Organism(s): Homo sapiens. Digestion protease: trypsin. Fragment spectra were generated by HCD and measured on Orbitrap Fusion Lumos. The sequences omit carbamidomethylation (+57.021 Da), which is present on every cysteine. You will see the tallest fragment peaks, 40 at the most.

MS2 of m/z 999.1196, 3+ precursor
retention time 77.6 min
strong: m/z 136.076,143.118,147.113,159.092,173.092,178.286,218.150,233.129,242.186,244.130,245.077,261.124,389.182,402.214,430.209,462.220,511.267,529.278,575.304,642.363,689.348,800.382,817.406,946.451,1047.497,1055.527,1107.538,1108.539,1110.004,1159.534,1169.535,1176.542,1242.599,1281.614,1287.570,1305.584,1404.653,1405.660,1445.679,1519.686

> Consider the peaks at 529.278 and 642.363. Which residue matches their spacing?
The distance between the peaks is 113.085, which fits the residue mass of leucine or isoleucine (L/I), 113.084.

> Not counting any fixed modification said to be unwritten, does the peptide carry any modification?
No modifications to list.

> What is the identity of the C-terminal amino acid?
K, that is, lysine.

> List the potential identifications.
TAAWVLNNGQYEEDVEETEQNLDEAK - firm

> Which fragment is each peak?
1305.584 = y11; 1047.497 = y9; 1176.542 = y10; 689.348 = y6; 462.220 = y4; 946.451 = y8; 159.092 = W immonium; 430.209 = b4; 817.406 = y7; 529.278 = b5; 136.076 = Y immonium; 218.150 = y2; 800.382 = y7-NH3; 1405.660 = y12 isotope; 575.304 = y5; 642.363 = b6; 173.092 = b2; 244.130 = b3; 1404.653 = y12; 1287.570 = y11-H2O; 147.113 = y1; 1519.686 = y13; 402.214 = a4; 511.267 = b5-H2O; 1055.527 = b10; 245.077 = internal ED